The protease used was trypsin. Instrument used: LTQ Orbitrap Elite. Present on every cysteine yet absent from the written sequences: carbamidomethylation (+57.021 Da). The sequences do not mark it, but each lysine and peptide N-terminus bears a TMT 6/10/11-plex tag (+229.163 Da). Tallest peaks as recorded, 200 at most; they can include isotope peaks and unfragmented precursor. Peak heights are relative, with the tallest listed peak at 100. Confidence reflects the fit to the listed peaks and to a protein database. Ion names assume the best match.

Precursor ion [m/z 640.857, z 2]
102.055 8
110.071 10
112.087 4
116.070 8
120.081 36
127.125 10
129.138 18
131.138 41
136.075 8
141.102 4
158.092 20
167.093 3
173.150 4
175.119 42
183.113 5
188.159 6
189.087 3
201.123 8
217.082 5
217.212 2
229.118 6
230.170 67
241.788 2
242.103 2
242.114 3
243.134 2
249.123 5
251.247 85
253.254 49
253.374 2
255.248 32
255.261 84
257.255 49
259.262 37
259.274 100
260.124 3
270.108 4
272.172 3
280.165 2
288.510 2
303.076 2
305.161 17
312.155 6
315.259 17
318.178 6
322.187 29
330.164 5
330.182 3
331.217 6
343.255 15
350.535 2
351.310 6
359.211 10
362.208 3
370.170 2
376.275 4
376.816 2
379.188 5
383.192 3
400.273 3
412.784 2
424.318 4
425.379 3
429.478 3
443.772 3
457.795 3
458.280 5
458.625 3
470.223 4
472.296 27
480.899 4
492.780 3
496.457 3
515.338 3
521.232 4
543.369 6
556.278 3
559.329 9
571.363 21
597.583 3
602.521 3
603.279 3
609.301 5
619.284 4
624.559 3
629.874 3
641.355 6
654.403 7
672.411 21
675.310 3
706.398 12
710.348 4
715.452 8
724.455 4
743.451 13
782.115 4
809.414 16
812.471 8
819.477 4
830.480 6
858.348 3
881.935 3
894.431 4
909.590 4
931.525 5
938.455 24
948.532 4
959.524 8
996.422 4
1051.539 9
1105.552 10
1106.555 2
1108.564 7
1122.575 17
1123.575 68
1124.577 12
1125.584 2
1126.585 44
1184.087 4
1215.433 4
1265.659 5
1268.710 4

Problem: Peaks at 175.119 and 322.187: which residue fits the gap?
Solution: The gap comes to 147.068. The residue that fits is phenylalanine (F), residue mass 147.068.

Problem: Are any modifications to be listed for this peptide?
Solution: No modifications to list.

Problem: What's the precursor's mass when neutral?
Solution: In daltons, 1279.699, from (m/z − 1.00728) × 2.

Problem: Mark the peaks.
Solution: imm E at 102.06; imm R-NH3 at 112.09; imm F at 120.08; tag reporter at 127.13; tag reporter at 129.14; tag reporter at 131.14; y1-NH3 at 158.09; y1 at 175.12; tag ion at 230.17; TAS-H2O internal at 242.11; TAS internal at 260.12; y2-NH3 at 305.16; EVT-H2O internal at 312.16; a1 at 315.26; y2 at 322.19; EVT internal at 330.16; b1 at 343.26; b2 at 472.30; y4-NH3 at 521.23; a3 at 543.37; b3 at 571.36; y5 at 609.30; b4-H2O at 654.40; b4 at 672.41; y6 at 710.35; a5 at 715.45; b5 at 743.45; y7 at 809.41; b6-H2O at 812.47; b6 at 830.48; a7 at 931.53; y8 at 938.46; b7 at 959.52

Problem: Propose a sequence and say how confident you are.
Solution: IEVTASEFR
Probability correct: 99%
Could also be: none found

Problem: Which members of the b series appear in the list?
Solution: b1, b2, b3, b4, b5, b6 and b7.

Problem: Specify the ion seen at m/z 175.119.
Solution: m/z 175.119 is labelled y1, which refers to the last residue (R), charge 1+.